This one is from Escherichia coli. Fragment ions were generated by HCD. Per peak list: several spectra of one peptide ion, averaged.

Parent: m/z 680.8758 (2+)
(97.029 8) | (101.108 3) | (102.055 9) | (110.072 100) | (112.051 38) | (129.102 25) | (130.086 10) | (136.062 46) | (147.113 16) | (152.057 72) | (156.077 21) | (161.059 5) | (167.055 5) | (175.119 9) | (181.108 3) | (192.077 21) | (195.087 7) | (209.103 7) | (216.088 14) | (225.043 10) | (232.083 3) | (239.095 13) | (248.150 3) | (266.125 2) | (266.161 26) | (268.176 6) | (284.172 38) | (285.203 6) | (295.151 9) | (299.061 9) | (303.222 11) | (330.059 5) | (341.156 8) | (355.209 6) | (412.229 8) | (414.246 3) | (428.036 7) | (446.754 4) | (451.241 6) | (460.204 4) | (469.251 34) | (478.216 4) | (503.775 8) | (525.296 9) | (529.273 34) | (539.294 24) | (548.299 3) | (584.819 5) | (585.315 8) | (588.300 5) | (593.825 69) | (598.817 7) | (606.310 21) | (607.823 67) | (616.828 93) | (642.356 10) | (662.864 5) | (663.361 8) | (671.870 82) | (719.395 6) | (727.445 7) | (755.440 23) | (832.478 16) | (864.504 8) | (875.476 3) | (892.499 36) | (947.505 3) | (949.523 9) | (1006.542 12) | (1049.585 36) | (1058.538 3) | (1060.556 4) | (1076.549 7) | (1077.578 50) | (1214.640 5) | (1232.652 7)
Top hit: KREDLLHGGAHK 99%
Modifications: none | Source protein: Tryptophan synthase beta chain (trpB, P0A879) | Protein's organism: Escherichia coli
Fragment annotation: y1 at 147.113, y2 at 284.172, y3 at 355.209, y4 at 412.229, y5 at 469.251, y6 at 606.310, y7 at 719.395, y8 at 832.478, y9 at 947.505, y10 at 1076.549, y11 at 1232.652, y11++ at 616.828, b2 at 285.203, b3 at 414.246, b4 at 529.273, b5 at 642.356, b6 at 755.440, b7 at 892.499, b7++ at 446.754, b8 at 949.523, b9 at 1006.542, b9++ at 503.775, b10 at 1077.578, b10++ at 539.294, b11 at 1214.640, b11++ at 607.823, y1-H2O at 129.102, y1-NH3 at 130.086, y2-H2O at 266.161, y10-H2O at 1058.538, b2-NH3 at 268.176, b7-NH3 at 875.476, b10-NH3 at 1060.556, b11-H2O++ at 598.817, a1 at 101.108, a6 at 727.445, a7 at 864.504, a10 at 1049.585, p-H2O++ at 671.870, internal AH-CO at 181.108, internal HG at 195.087, internal AH at 209.103, internal GAH at 266.125, E immonium at 102.055, H immonium at 110.072